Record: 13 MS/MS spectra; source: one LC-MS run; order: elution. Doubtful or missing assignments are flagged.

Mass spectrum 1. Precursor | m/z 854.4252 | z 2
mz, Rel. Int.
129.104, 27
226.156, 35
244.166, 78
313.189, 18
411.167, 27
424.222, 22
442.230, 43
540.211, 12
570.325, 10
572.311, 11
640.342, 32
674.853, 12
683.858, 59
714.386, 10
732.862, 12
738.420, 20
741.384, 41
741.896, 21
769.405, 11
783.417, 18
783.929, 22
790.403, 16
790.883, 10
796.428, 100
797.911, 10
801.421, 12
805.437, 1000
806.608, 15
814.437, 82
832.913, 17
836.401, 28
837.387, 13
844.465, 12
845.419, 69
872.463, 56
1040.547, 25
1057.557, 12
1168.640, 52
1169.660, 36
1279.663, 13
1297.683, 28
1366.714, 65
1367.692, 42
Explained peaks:
244.166: y2
411.167: y3
540.211: y4
836.401: y7
572.311: b5
714.386: b7
801.421: b8
872.463: b9
1040.547: b11
1168.640: b12
1297.683: b13
129.104: y1-H2O
226.156: y2-H2O
313.189: y3-H3PO4
442.230: y4-H3PO4
570.325: y5-H3PO4
738.420: y7-H3PO4
783.417: b8-H2O
1279.663: b13-H2O
640.342: b13-H2O++
1366.714: b14-H3PO4
683.858: b14-H3PO4++
844.465: a9
805.437: precursor-H3PO4++
845.419: precursor-H2O++
Proposed peptides:
- TSQVRAASAPAKES(ph)PK, 99%

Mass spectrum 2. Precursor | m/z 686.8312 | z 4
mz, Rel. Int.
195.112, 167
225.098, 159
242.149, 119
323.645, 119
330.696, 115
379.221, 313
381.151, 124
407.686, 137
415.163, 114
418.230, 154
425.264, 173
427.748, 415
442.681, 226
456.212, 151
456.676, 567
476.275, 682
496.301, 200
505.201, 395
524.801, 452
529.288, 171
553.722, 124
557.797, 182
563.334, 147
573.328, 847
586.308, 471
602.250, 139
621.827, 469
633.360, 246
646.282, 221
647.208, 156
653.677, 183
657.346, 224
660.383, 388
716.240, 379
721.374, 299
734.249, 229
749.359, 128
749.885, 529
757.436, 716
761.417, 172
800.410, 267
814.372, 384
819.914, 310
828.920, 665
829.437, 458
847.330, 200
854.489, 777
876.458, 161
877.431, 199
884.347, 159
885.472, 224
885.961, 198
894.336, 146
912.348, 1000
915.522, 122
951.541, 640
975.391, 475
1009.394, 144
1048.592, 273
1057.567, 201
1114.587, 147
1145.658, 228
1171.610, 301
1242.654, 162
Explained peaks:
425.264: y3
496.301: y4
633.360: y5
761.417: y6
1057.567: y9
529.288: y9++
1114.587: y10
557.797: y10++
1171.610: y11
586.308: y11++
1242.654: y12
621.827: y12++
657.346: y13++
721.374: y15++
749.885: y16++
800.410: y17++
828.920: y18++
225.098: b2
734.249: b7
847.330: b8
975.391: b9
819.914: y18-H2O++
876.458: y19-H2O++
381.151: b4-H3PO4
716.240: b7-H2O
749.359: b8-H3PO4
415.163: b8-H2O++
242.149: int(LQ)
Proposed peptides:
- SHSS(ph)PASLQLGTGAGAAGGPAQQHAHLR, 75%
- SHS(ph)SPASLQLGTGAGAAGGPAQQHAHLR, 25%

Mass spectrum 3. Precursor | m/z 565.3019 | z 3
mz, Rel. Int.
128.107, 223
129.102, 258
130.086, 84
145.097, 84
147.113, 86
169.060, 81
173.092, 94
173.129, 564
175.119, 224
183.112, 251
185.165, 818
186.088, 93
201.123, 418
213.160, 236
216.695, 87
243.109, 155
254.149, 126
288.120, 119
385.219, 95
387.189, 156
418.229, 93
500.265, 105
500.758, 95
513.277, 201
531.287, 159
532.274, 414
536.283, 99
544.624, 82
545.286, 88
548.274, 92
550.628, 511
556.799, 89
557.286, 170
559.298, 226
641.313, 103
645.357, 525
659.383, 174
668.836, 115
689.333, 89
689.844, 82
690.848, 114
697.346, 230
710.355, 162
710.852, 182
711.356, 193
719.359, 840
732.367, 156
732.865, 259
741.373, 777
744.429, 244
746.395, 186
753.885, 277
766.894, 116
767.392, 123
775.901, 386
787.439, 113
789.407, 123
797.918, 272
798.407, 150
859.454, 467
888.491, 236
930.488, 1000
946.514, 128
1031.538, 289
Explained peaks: none
Proposed peptides: unknown

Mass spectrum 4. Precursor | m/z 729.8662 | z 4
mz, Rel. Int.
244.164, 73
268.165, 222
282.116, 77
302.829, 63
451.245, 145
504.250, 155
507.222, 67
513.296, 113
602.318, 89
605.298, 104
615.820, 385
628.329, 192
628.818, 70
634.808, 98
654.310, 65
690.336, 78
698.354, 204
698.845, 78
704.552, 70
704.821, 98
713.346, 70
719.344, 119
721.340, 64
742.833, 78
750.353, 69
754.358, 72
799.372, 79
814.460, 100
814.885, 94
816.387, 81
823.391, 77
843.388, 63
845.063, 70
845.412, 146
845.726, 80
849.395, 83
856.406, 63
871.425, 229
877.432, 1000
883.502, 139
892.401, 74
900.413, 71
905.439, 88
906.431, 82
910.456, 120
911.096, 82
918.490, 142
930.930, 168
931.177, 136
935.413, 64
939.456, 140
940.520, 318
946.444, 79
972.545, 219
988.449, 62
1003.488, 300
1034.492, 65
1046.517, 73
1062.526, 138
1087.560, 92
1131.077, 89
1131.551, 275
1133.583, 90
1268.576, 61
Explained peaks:
504.250: y5
605.298: y6
719.344: y7
1131.551: y12
634.808: y13++
742.833: y15++
799.372: y16++
1062.526: y22++
1131.077: y23++
754.358: y23+++
845.063: y26+++
877.432: y27+++
910.456: y28+++
939.456: y29+++
906.431: b10
1003.488: b11
871.425: y9-H2O
690.336: y14-H2O++
268.165: b3-H2O
Proposed peptides:
- VSVPSGQHGGPTTLLSEHQGGGLNTGANSR selected as M+1, 99%

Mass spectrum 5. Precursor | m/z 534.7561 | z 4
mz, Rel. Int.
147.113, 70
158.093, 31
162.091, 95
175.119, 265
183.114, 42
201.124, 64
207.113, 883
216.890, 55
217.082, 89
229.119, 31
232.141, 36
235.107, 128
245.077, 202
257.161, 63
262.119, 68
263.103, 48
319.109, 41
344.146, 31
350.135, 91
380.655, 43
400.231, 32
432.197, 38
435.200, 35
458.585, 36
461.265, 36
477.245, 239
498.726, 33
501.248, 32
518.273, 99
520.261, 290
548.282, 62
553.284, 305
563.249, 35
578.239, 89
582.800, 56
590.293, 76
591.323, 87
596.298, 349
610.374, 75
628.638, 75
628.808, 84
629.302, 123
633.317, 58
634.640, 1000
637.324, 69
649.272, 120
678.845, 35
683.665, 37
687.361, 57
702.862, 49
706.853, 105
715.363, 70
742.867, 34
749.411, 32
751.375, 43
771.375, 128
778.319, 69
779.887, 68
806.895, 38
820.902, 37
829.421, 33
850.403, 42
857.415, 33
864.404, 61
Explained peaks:
175.119: y1
637.324: y11++
715.363: y13++
477.245: y13+++
779.887: y14++
520.261: y14+++
829.421: y15++
553.284: y15+++
596.298: y16+++
634.640: y17+++
683.665: y18+++
235.107: b2
350.135: b3
158.093: y1-NH3
628.808: y11-NH3++
706.853: y13-NH3++
771.375: y14-NH3++
820.902: y15-NH3++
207.113: a2
201.124: int(EV-CO)
217.082: int(DE-CO)
229.119: int(EV)
245.077: int(DE)
263.103: int(FD)
344.146: int(DEV)
Proposed peptides:
- SFDEVEGVFGR(me)GGGREMHR, 20%
- SFDEVEGVFGRGGGR(me)EMHR, 20%

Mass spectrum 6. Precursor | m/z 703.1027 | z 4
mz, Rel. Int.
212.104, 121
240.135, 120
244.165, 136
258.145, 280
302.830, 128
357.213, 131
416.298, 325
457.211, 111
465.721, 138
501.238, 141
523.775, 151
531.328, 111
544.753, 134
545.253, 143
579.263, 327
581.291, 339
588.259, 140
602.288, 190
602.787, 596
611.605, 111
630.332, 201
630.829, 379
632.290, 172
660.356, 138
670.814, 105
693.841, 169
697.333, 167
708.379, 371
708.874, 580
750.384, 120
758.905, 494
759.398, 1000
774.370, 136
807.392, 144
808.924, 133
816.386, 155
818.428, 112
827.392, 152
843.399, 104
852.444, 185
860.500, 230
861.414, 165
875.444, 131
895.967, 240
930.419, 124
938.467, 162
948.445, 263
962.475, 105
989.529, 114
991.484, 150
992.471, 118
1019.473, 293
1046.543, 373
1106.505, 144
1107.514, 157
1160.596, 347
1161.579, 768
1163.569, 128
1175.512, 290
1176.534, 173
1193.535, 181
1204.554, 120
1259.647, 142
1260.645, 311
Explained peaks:
416.298: y3
531.328: y4
660.356: y5
860.500: y7
989.529: y8
1046.543: y9
523.775: y9++
1161.579: y10
581.291: y10++
1260.645: y11
630.829: y11++
708.874: y13++
759.398: y14++
808.924: y15++
852.444: y16++
895.967: y17++
875.444: y25+++
774.370: b7
861.414: b8
948.445: b9
1019.473: b10
1106.505: b11
1193.535: b12
697.333: b14++
750.384: y14-H2O++
843.399: b8-H2O
930.419: b9-H2O
465.721: b9-H2O++
501.238: b10-H2O++
544.753: b11-H2O++
545.253: b11-NH3++
1175.512: b12-H2O
1176.534: b12-NH3
588.259: b12-H2O++
816.386: b17-NH3++
991.484: a10
240.135: int(VTG-H2O)
258.145: int(VTG)
357.213: int(VTGV)
1107.514: b11 isotope
Proposed peptides:
- NATTRETSSASSVTGVVN(deam)GESLEDIRK, 99%

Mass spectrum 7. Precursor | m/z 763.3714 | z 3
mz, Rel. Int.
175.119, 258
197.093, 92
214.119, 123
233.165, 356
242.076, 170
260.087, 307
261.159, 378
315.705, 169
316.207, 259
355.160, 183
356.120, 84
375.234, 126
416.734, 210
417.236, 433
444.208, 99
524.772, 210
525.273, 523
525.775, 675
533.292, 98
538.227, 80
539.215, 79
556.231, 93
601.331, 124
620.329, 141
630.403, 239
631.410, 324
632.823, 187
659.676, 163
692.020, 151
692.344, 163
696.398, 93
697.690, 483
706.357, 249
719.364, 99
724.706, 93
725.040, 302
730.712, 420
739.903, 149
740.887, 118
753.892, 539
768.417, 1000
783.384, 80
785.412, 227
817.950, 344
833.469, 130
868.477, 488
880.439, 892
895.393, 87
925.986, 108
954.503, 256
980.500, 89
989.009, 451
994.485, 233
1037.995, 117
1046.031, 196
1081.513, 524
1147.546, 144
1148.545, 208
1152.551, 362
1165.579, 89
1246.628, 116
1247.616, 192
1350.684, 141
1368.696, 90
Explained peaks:
175.119: y1
375.234: y3
601.331: y5
785.412: y7
696.398: y12++
739.903: y13++
768.417: y14++
817.950: y15++
868.477: y16++
925.986: y17++
954.503: y18++
1037.995: y19++
214.119: b2
989.009: y19-H3PO4++
1046.031: y20-H3PO4++
197.093: b2-NH3
556.231: b6-H3PO4
730.712: precursor-H3PO4+++
Proposed peptides:
- VNS(ph)GDTVGSSLLRHPSPELSR, 98%

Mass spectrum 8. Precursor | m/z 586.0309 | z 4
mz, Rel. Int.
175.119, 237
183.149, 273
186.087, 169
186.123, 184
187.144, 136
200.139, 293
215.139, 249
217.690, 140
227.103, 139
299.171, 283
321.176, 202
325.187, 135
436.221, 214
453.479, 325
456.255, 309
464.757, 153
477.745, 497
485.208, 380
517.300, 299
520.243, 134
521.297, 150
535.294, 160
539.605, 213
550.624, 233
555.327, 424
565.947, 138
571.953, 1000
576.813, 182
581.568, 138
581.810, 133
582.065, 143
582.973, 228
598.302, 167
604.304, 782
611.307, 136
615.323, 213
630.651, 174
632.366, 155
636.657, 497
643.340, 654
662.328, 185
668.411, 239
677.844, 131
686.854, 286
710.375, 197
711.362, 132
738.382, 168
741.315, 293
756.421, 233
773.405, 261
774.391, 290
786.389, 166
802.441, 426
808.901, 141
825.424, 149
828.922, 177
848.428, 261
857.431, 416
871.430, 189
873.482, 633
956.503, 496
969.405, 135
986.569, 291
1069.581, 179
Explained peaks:
321.176: y3
517.300: y5
741.315: y7
969.405: y9
485.208: y9++
186.123: b2
786.389: b7
956.503: b9
1069.581: b10
535.294: b10++
686.854: b13++
643.340: y7-H3PO4
774.391: y8-H3PO4
871.430: y9-H3PO4
436.221: y9-H3PO4++
576.813: b11-H2O++
677.844: b13-H2O++
Proposed peptides:
- GKEKEVDGLLTSDPMGS(ph)PVSSK, 85%

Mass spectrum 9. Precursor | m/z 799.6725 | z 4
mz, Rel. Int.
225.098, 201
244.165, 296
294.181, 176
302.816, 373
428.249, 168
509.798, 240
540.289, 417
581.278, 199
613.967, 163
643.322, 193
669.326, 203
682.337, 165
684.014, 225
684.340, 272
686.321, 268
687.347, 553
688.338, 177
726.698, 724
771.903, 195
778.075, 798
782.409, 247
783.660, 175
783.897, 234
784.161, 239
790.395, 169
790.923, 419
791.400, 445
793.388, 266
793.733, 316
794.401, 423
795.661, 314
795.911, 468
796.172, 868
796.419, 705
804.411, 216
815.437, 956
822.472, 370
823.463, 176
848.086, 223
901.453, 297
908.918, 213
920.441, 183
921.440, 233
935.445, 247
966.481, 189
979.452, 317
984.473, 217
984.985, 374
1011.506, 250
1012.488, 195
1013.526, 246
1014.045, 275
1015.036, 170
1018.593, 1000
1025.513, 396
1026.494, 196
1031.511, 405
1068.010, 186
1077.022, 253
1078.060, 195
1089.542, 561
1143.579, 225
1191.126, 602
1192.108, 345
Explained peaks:
294.181: y2
822.472: y7
1018.593: y9
509.798: y9++
1078.060: y19++
1191.126: y21++
687.347: b7
815.437: b8
920.441: b17++
613.967: b17+++
1025.513: b19++
684.014: b19+++
1089.542: b20++
726.698: b20+++
901.453: b25+++
669.326: b7-H2O
428.249: int(TTKP)
Proposed peptides:
- AGR(me)GETTKPEEGTERPEPIQPVTLNLSFK, 35%

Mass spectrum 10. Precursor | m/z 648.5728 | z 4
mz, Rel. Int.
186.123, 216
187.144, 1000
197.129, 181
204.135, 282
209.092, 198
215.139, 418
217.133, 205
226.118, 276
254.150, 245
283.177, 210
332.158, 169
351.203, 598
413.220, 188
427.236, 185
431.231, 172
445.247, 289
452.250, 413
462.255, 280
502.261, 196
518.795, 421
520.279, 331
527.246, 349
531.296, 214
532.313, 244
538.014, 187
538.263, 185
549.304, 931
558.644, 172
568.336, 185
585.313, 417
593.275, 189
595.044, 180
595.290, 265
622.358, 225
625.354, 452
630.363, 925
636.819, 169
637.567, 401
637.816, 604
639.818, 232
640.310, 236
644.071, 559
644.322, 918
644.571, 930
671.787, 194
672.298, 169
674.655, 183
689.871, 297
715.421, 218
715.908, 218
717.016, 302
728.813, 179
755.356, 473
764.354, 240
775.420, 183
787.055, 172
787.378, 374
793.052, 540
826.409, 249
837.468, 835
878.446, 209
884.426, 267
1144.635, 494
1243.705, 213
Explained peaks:
622.358: y5
462.255: y8++
518.795: y9++
568.336: y10++
625.354: y11++
689.871: y12++
755.356: y20+++
793.052: y21+++
595.044: y21++++
215.139: b2
671.787: b12++
728.813: b13++
787.378: b21+++
197.129: b2-H2O
187.144: a2
644.071: precursor-H2O++++
644.322: precursor-NH3++++
595.290: y21++++ isotope
644.571: precursor-NH3++++ isotope
Proposed peptides:
- TIIDKSSEMGIENVILGMPHRGR, carrying a calcium ion in place of two protons (+37.947 Da) at an undetermined site, 40%

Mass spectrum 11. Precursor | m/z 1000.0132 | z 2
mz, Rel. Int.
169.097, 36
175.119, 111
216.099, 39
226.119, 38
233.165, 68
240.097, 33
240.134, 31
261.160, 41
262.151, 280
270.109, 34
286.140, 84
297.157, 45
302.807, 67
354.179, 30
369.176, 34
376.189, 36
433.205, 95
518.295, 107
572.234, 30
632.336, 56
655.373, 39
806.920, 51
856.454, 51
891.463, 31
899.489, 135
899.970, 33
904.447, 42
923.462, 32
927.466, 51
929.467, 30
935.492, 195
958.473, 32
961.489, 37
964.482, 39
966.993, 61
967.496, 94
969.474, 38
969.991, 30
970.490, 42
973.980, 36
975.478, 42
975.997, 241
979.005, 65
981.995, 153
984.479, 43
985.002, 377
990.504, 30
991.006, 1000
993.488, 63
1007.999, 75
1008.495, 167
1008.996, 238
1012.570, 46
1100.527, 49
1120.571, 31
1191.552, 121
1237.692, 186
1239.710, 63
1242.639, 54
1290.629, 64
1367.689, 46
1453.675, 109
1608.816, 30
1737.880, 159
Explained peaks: none
Proposed peptides: no peptide assigned

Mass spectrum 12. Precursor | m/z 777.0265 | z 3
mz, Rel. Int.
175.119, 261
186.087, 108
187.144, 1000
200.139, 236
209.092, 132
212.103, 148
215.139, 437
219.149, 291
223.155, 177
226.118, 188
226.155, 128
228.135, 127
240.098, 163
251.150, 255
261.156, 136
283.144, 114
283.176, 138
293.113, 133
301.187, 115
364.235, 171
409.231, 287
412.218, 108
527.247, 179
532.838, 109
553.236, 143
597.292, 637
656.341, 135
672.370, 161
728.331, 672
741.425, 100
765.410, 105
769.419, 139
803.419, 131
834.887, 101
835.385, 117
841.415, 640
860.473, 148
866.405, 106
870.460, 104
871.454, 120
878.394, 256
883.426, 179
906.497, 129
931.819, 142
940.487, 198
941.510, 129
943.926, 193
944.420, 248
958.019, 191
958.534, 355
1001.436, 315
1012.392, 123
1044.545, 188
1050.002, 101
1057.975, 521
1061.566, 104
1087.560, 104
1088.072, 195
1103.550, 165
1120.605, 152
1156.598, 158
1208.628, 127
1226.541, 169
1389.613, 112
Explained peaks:
175.119: y1
409.231: y3
597.292: y5
728.331: y6
841.415: y7
940.487: y8
1103.550: y9
834.887: y15++
878.394: y16++
943.926: y17++
1001.436: y18++
1057.975: y19++
215.139: b2
1226.541: b12
1389.613: b13
187.144: a2
186.087: int(AN)
835.385: y15++ isotope
944.420: y17++ isotope
Proposed peptides:
- TIIDMSSANGVDYVIMGMPHR with a sodium ion in place of a proton (+21.982 Da); the site is not settled, 90%

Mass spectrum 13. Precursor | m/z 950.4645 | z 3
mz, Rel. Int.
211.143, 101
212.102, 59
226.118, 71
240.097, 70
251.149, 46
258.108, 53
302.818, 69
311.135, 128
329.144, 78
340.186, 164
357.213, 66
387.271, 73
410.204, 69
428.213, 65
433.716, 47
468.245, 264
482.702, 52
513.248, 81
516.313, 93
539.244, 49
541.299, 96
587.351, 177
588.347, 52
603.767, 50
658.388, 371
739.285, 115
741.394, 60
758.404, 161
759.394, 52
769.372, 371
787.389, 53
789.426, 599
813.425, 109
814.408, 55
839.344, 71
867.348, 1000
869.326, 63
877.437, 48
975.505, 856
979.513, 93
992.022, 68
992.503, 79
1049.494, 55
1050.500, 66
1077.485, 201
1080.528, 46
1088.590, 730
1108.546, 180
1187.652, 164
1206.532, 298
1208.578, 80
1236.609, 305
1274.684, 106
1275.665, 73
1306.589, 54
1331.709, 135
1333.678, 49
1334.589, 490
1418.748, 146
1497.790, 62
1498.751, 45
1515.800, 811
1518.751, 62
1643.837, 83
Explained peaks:
387.271: y3
516.313: y4
587.351: y5
658.388: y6
789.426: y7
975.505: y8
1088.590: y9
1187.652: y10
1274.684: y11
1331.709: y12
1418.748: y13
1515.800: y14
758.404: y14++
1643.837: y15
992.022: y18++
739.285: b6
867.348: b7
482.702: b8++
1077.485: b9
539.244: b9++
1206.532: b10
603.767: b10++
1334.589: b11
1497.790: y14-H2O
1498.751: y14-NH3
813.425: y15-H2O++
513.248: b4-H3PO4
769.372: b7-H3PO4
433.716: b8-H3PO4++
979.513: b9-H3PO4
1108.546: b10-H3PO4
1236.609: b11-H3PO4
1333.678: b12-H3PO4
1049.494: a9
1306.589: a11
211.143: int(PL)
226.118: int(QP)
240.097: int(EQ-H2O)
258.108: int(EQ)
329.144: int(PSGS)
340.186: int(PLE)
357.213: int(GSVL)
428.213: int(PSGSV)
468.245: int(QPLE)
541.299: int(PSGSVL)
1050.500: a9 isotope
Proposed peptides:
- TRWS(ph)GAQPLEQPSGSVLWMAAEVIR, 85%
- T(ph)RWSGAQPLEQPSGSVLWMAAEVIR, 10%

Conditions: The analysed material came from Mus musculus. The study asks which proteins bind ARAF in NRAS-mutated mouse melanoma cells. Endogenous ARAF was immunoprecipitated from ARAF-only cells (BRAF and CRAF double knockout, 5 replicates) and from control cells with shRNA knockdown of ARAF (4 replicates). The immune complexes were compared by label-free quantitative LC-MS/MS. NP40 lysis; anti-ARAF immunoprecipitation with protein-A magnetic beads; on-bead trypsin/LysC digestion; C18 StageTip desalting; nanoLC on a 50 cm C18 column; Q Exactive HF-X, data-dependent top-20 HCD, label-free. Recorded for this sample: strain: NRAS-mutated mouse melanoma cells; material: cultured melanoma cells; medium: HAM F-12 with 10% fetal bovine serum; extract: anti-ARAF immunoprecipitation, on-bead tryptic digest. The proteins were cleaved with trypsin. Spectra from Q Exactive HF-X, fragmentation method HCD.